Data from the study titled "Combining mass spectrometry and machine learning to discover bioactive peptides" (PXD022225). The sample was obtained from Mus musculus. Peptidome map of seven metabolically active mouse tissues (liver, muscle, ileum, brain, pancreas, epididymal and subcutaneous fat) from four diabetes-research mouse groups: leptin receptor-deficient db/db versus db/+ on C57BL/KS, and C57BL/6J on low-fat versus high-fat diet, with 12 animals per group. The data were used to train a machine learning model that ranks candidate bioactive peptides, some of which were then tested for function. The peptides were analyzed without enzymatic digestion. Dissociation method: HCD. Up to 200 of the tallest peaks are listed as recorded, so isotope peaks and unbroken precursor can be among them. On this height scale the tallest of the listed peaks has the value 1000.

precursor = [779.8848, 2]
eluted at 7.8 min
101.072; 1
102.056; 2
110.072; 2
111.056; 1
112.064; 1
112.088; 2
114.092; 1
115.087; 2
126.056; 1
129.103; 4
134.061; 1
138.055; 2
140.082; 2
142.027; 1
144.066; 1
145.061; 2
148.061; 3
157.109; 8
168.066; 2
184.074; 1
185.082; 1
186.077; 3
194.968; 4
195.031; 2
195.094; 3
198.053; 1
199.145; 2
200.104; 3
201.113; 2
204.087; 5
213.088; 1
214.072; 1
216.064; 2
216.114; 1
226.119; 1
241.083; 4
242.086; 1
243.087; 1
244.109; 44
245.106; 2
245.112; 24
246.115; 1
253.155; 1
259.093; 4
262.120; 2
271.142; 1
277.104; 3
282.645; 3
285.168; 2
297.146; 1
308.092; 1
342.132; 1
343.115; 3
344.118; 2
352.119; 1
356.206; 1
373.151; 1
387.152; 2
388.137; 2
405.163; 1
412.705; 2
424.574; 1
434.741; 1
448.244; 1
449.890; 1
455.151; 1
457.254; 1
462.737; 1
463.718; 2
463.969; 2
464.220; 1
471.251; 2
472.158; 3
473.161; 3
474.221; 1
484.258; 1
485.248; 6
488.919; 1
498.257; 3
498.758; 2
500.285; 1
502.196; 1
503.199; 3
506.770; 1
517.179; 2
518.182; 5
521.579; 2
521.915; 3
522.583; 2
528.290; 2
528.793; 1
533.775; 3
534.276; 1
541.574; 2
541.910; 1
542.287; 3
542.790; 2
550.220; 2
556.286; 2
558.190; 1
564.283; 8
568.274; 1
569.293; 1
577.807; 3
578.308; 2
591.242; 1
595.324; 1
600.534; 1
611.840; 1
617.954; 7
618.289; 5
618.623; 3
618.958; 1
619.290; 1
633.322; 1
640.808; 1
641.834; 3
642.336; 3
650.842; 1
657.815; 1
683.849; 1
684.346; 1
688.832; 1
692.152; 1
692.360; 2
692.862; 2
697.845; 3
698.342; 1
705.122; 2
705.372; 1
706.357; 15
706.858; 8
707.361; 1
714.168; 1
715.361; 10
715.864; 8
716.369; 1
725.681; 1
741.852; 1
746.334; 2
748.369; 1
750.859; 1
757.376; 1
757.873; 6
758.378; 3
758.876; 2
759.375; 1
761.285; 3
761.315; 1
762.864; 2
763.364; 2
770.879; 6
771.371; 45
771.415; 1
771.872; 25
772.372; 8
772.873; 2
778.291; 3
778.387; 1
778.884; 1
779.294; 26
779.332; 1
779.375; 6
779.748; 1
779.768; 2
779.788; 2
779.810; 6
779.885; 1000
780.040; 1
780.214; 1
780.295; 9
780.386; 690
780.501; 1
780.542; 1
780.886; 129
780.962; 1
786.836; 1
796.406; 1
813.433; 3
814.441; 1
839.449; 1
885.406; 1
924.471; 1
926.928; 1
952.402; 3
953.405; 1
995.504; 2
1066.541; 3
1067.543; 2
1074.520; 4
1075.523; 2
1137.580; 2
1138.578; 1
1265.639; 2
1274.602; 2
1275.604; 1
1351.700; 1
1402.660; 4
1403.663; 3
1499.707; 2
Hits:
- RQAEATRQAAAQEE (0.99)
PTMs: none
Elemental formula: C61H103N23O25
Precursor mass error: +3.5 ppm
Cleavages seen: 12 of 13
Taxon: Mus musculus
Precursor neutral mass: 1557.755 Da
Residues the ladder does not order: T6-R7
Fragment ions:
Q immonium: 101.072
E immonium: 102.056
R-NH3 immonium: 112.088
y(1)+: 148.061
y(2)-H2O+: 259.093
int(QAA): 271.142
y(2)+: 277.104
b(2)+: 285.168
b(3)+: 356.206
y(3)-H2O+: 387.152
y(3)-NH3+: 388.137
y(3)+: 405.163
a(4)+: 457.254
b(8)-NH3++: 462.737
b(8)++: 471.251
b(4)+: 485.248
b(9)-NH3++: 498.257
b(9)-NH3++ isotope: 498.758
b(9)++: 506.770
a(5)+: 528.290
b(10)-NH3++: 533.775
b(10)-NH3++ isotope: 534.276
b(10)++: 542.287
b(10)++ isotope: 542.790
b(5)+: 556.286
b(11)-NH3++: 569.293
b(11)++: 577.807
b(11)++ isotope: 578.308
b(12)-NH3++: 633.322
b(12)++: 641.834
b(12)++ isotope: 642.336
b(13)-NH3++: 697.845
b(13)-NH3++ isotope: 698.342
b(13)++: 706.357
b(13)++ isotope: 706.858
b(13)++ 2nd isotope: 707.361
y(7)+: 746.334
prec-H2O++: 770.879
prec-NH3++: 771.371
prec-NH3++ isotope: 771.872
prec-NH3++ 2nd isotope: 772.372
prec-NH3++ 3rd isotope: 772.873
prec++: 779.885
b(7)-NH3+: 796.406
b(7)+: 813.433
b(7)+ isotope: 814.441
y(8)-NH3+: 885.406
b(8)-NH3+: 924.471
b(9)-NH3+: 995.504
b(10)-NH3+: 1066.541
b(10)-NH3+ isotope: 1067.543
y(10)+: 1074.520
y(10)+ isotope: 1075.523
b(11)-NH3+: 1137.580
b(11)-NH3+ isotope: 1138.578
b(12)-NH3+: 1265.639
y(12)+: 1274.602
y(12)+ isotope: 1275.604
y(13)+: 1402.660
y(13)+ isotope: 1403.663